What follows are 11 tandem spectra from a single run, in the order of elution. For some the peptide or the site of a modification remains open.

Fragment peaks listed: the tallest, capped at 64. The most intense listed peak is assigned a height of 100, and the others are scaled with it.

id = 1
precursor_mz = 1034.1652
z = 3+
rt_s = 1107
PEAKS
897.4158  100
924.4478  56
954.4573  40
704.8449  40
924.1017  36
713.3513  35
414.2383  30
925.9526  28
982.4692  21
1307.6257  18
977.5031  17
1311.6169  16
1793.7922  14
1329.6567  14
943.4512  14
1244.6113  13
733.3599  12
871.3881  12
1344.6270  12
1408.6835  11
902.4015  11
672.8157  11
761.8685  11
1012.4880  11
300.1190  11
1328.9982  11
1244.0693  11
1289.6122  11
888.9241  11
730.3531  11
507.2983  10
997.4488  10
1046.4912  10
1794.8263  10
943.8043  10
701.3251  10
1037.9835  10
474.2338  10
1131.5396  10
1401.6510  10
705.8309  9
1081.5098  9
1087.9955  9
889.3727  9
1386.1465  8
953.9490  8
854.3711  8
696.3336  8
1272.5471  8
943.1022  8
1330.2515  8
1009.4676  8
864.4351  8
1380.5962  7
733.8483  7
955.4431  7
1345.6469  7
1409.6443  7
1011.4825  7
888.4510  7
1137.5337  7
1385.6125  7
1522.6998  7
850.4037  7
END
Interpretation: GDTGP(ox)P(ox)GPQGLQGLP(ox)GTGGPP(ox)GENGKP(ox)GEP(ox)GPK
Est. probability: 0.15
Alternative assignments: GDTGPP(ox)GP(ox)QGLQGLP(ox)GTGGPP(ox)GENGKP(ox)GEP(ox)GPK [0.15]
The site of the modification is ambiguous.
Labelled peaks for the leading candidate: {"P(ox)GE internal": 300.1190, "y4": 414.2383, "y7-NH3": 696.3336, "y14 2+": 704.8449, "y7": 713.3513, "y15 2+": 733.3599, "y16 2+": 761.8685, "y19 2+": 897.4158, "y20 2+": 953.9490, "y21 2+": 982.4692, "b11": 1009.4676, "y10": 1012.4880, "y22-NH3 2+": 1037.9835, "y22 2+": 1046.4912, "y24 2+": 1131.5396, "b12": 1137.5337, "b14-H2O": 1289.6122, "b14": 1307.6257, "y13": 1311.6169, "y14": 1408.6835, "y16": 1522.6998}

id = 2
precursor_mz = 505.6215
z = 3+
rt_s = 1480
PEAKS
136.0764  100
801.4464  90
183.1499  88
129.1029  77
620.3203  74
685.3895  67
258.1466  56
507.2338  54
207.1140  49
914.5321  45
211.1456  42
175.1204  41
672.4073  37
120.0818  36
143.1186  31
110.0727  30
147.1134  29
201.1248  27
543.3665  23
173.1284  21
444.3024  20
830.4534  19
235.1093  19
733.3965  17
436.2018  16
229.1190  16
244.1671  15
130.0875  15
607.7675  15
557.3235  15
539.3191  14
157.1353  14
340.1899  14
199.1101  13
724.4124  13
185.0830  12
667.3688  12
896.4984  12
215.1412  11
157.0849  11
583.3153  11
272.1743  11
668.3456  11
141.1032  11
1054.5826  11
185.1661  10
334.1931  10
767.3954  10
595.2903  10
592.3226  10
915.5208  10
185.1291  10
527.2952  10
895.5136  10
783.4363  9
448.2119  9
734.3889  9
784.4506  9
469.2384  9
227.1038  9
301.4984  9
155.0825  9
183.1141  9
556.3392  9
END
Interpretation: no confident match

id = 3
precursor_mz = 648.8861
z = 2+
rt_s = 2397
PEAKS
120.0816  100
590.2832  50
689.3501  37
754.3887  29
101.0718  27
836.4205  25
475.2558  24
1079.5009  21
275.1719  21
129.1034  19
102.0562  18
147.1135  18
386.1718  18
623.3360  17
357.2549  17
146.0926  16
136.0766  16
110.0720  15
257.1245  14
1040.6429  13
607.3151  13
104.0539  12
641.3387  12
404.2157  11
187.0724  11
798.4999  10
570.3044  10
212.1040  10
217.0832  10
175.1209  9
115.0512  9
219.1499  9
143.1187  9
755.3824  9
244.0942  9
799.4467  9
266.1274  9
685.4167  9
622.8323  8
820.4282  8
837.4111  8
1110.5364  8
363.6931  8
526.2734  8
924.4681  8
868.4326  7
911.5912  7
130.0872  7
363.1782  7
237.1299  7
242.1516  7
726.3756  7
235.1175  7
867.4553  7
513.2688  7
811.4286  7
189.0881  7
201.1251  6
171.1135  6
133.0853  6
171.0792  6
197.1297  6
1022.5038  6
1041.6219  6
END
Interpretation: (cam)-AQEILSQLPIK
Est. probability: 0.75
Labelled peaks: {"a1": 101.0718, "imm. E": 102.0562, "y1-H2O": 129.1034, "y1-NH3": 130.0872, "y1": 147.1135, "b2": 257.1245, "y3": 357.2549, "b3": 386.1718, "y6": 685.4167, "y7": 798.4999, "y8": 911.5912, "y9": 1040.6429}

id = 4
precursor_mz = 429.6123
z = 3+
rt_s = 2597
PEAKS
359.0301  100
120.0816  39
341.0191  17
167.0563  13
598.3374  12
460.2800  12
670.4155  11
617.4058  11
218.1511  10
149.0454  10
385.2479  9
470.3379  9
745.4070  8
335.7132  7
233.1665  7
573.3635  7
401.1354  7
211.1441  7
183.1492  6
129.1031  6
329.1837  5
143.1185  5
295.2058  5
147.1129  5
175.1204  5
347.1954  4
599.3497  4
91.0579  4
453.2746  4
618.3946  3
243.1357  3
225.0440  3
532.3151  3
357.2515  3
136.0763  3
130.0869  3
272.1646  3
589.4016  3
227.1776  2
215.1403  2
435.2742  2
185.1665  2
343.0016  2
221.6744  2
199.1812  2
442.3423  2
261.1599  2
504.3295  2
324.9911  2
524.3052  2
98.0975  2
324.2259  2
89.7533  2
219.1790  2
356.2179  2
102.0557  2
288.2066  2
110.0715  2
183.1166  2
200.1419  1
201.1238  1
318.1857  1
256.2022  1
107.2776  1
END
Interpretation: IK(me)TLFPLIEAK
Est. probability: 0.85
Modified residues: methylation on K2
Calculated monoisotopic mass: 1285.8010 Da
Backbone bonds with an ion: 9 of 10
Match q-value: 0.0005
From protein: X-ray repair cross-complementing protein 5 (XRCC5, P13010)
Location: 533-543
Order not shown by the fragments: I1-K2
Labelled peaks: {"imm. E": 102.0557, "imm. F": 120.0816, "y1-H2O": 129.1031, "y1-NH3": 130.0869, "y1": 147.1129, "y2-H2O": 200.1419, "y2-NH3": 201.1238, "y2": 218.1511, "b2": 256.2022, "y3-H2O": 329.1837, "y6 2+": 335.7132, "y3": 347.1954, "LIE internal": 356.2179, "b3": 357.2515, "a4": 442.3423, "PLIE internal": 453.2746, "y4": 460.2800, "b4": 470.3379, "y5": 573.3635, "b5": 617.4058, "y6": 670.4155}

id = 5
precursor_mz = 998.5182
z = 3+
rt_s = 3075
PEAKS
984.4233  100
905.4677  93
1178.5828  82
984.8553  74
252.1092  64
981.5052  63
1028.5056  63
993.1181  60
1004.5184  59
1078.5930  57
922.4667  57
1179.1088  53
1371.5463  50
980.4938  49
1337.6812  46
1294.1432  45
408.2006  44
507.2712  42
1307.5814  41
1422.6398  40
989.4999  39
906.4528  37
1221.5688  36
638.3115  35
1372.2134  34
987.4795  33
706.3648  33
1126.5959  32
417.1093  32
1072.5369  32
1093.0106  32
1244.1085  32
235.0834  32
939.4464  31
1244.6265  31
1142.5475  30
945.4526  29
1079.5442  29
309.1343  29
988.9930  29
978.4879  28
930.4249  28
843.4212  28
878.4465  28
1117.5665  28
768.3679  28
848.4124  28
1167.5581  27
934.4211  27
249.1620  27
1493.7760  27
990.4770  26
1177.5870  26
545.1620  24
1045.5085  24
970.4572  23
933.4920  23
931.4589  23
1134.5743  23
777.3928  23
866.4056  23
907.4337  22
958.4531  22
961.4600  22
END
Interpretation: none found

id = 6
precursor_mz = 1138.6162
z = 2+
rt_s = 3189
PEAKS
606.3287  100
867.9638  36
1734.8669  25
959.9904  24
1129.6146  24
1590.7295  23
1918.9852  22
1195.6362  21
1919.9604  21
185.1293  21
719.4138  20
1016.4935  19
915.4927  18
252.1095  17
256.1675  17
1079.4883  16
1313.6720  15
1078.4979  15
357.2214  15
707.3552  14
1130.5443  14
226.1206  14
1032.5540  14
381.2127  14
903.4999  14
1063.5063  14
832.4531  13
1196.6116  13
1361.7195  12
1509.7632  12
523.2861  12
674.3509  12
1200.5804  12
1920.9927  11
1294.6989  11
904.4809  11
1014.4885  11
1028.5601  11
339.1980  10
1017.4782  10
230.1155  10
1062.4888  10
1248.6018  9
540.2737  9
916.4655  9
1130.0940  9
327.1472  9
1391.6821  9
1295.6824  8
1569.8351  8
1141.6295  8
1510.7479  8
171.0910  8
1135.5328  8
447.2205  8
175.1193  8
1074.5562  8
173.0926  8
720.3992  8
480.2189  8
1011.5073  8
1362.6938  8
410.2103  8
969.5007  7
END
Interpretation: LAATPSPGASQVYEALLPQYAK as its M+1 isotope
Est. probability: 0.90
Modified residues: none
Calculated monoisotopic mass: 2274.1896 Da
Backbone bonds with an ion: 10 of 21
Order not shown by the fragments: L1-A2, P5-S6, P7-Q11, E14-L16, P18-Q19, Y20-K22
Labelled peaks: {"b2": 185.1293, "PGA internal": 226.1206, "b3": 256.1675, "b4-H2O": 339.1980, "y3": 381.2127, "b6-H2O": 523.2861, "PGASQV internal": 540.2737, "y5": 606.3287, "y6": 719.4138, "y16 2+": 867.9638, "y18 2+": 959.9904, "y9": 1032.5540, "y10": 1195.6362, "y11": 1294.6989, "y18": 1918.9852}

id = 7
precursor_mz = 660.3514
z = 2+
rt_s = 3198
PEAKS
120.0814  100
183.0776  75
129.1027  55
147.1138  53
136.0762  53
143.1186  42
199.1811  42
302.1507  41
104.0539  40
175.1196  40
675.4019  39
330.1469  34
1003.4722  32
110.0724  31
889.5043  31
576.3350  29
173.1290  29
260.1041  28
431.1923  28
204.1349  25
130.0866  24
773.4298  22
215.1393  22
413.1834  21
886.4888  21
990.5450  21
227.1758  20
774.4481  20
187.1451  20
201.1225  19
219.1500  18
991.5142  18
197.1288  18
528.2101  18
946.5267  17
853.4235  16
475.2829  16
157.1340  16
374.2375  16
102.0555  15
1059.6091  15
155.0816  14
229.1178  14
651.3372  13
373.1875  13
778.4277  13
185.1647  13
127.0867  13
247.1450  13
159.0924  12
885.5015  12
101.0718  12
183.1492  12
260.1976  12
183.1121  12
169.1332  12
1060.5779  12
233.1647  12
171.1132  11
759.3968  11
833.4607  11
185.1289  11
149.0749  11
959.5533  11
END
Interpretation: (fo)-GPFTDVVTTNLK
Est. probability: 0.90
Modified residues: formylation on the N-terminus
Calculated monoisotopic mass: 1318.6769 Da
Backbone bonds with an ion: 9 of 11
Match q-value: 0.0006
Order not shown by the fragments: G1-P2, D5-V6
Labelled peaks: {"imm. F": 120.0814, "y1-H2O": 129.1027, "y1-NH3": 130.0866, "y1": 147.1138, "a2": 155.0816, "b2": 183.0776, "y2": 260.1976, "a3": 302.1507, "b3": 330.1469, "y3": 374.2375, "b4-H2O": 413.1834, "b4": 431.1923, "y4": 475.2829, "b5-H2O": 528.2101, "y5": 576.3350, "precursor-H2O 2+": 651.3372, "y6": 675.4019, "y8": 889.5043, "y9": 990.5450}

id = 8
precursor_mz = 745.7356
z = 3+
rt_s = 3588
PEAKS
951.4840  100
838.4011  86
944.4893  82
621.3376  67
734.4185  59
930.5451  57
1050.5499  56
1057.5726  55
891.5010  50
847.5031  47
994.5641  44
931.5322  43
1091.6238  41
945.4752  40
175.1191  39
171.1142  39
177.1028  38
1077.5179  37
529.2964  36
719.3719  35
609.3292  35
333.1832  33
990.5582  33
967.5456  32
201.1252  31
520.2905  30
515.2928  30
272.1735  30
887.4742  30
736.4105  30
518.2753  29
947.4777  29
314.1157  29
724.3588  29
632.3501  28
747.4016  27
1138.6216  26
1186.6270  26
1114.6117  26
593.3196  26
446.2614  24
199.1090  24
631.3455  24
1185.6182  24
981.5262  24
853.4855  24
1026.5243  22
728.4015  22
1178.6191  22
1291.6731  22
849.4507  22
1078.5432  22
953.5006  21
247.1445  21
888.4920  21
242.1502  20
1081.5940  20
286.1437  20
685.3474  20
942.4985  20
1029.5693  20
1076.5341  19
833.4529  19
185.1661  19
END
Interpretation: GFGDLK(me)SPAGLQVLNDYLADK
Est. probability: 0.65
Alternative assignments: GFGD(me)LKSPAGLQVLNDYLADK [0.20]
The site of the modification is ambiguous.
From protein: Elongation factor 1-beta (EEF1B2, P24534)
Location: 2-22
Labelled peaks for the leading candidate: {"a2": 177.1028, "AGL internal": 242.1502, "GDL internal": 286.1437, "y3": 333.1832, "y4": 446.2614, "b11-H2O 2+": 520.2905, "b11 2+": 529.2964, "b12 2+": 593.3196, "y5": 609.3292, "b6": 632.3501, "b7": 719.3719, "y6": 724.3588, "b15-H2O 2+": 747.4016, "y7": 838.4011, "b9": 887.4742, "b10": 944.4893, "y8": 951.4840, "y9": 1050.5499, "b11": 1057.5726, "y10": 1178.6191, "b12": 1185.6182, "b12 13C": 1186.6270, "y11": 1291.6731}

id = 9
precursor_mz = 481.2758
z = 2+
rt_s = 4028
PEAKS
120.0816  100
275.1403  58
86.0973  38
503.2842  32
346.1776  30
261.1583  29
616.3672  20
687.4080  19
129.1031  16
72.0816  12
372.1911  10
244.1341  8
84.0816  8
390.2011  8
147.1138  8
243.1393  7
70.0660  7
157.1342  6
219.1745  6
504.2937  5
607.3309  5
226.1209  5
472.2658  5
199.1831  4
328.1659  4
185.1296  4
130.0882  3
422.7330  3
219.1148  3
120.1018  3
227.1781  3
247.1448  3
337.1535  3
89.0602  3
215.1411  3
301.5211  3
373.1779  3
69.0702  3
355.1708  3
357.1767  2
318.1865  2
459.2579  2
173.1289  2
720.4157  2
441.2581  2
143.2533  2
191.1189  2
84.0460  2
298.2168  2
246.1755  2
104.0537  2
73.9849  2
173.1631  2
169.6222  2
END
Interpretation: (fo)-VFAILENK
Est. probability: 0.85
Modified residues: formylation on the N-terminus
Calculated monoisotopic mass: 960.5280 Da
Backbone bonds with an ion: 6 of 7
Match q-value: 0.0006
From protein: Tenascin (TNC, P24821)
Location: 692-699
Order not shown by the fragments: V1-F2
Labelled peaks: {"imm. V": 72.0816, "imm. E-H2O": 84.0460, "imm. K-NH3": 84.0816, "imm. L/I": 86.0973, "imm. F": 120.0816, "y1-H2O": 129.1031, "y1-NH3": 130.0882, "y1": 147.1138, "AI-CO internal": 157.1342, "AI internal": 185.1296, "FA-CO internal": 191.1189, "IL-CO internal": 199.1831, "FA internal": 219.1148, "IL internal": 227.1781, "y4-H2O 2+": 243.1393, "a2": 247.1448, "y2": 261.1583, "b2": 275.1403, "a3": 318.1865, "b3-H2O": 328.1659, "b3": 346.1776, "LEN internal": 357.1767, "y3-H2O": 372.1911, "y3-NH3": 373.1779, "y3": 390.2011, "b4-H2O": 441.2581, "b4": 459.2579, "precursor-H2O 2+": 472.2658, "y4": 503.2842, "y5": 616.3672, "y6": 687.4080}

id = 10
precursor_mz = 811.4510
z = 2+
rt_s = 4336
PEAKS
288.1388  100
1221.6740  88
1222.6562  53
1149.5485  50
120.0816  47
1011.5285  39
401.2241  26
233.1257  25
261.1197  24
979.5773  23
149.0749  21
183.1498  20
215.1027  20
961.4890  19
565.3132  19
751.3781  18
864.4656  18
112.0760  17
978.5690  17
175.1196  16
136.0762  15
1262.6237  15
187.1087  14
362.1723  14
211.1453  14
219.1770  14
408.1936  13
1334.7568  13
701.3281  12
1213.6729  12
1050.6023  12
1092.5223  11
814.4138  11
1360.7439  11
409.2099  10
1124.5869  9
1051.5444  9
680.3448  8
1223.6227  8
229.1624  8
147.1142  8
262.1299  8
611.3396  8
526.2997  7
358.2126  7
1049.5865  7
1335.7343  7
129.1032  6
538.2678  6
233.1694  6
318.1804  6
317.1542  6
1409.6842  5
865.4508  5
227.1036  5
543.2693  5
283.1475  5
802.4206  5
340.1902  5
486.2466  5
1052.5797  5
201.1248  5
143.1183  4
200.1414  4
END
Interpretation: MK(fo)LPIFIADAFTAR
Est. probability: 0.55
Alternative assignments: (fo)-MKLPIFIADAFTAR [0.35]
The site of the modification is ambiguous.
From protein: Phenazine biosynthesis-like domain-containing protein (PBLD, P30039)
Location: 1-14
Labelled peaks for the leading candidate: {"imm. F": 120.0816, "y1": 175.1196, "b2": 288.1388, "PIF internal": 358.2126, "b3": 401.2241, "y5": 565.3132, "y11 2+": 611.3396, "y6": 680.3448, "y7": 751.3781, "y8": 864.4656, "y9": 1011.5285, "y11": 1221.6740, "y12": 1334.7568}

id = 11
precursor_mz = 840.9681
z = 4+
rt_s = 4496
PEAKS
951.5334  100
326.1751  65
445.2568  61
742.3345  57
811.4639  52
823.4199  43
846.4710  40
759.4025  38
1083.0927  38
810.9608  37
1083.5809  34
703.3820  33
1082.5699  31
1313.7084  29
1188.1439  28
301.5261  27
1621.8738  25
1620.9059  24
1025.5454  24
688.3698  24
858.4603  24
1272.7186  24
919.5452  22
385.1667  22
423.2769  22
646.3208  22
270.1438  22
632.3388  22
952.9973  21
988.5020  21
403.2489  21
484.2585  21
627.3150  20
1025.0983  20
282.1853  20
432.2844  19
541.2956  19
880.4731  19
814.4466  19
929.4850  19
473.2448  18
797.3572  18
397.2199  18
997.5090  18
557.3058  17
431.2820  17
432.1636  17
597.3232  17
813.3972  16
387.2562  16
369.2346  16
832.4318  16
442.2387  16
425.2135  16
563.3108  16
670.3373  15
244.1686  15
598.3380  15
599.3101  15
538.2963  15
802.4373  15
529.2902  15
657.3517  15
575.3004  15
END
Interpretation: IVAFADAAVEPIDFPIAPVYAASM(ox)VLK(me)DVGLK
Est. probability: 0.20
Alternative assignments: IVAFADAAVEPIDFPIAPVYAASM(ox)VLKD(me)VGLK [0.05]
The site of the modification is ambiguous.
Labelled peaks for the leading candidate: {"b6-H2O": 599.3101, "b7": 688.3698, "b8": 759.4025, "y15-NH3 2+": 802.4373, "y15 2+": 810.9608, "y15 2+ 13C": 811.4639, "y16 2+": 846.4710, "b9": 858.4603, "y18-CH4SO 2+": 919.5452, "y18 2+": 951.5334, "y20 2+": 1082.5699, "y15": 1620.9059}

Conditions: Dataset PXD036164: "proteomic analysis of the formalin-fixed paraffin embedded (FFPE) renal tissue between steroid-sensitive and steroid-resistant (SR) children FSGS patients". This one is from Homo sapiens. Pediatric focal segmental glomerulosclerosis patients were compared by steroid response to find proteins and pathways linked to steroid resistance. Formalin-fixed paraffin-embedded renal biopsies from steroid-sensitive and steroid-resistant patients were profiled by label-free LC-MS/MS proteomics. Recorded for this sample: material: kidney biopsy, formalin-fixed paraffin-embedded; clinical group: focal segmental glomerulosclerosis (children). Proteolytic enzyme: trypsin. MS/MS on Q Exactive HF, fragmentation by HCD.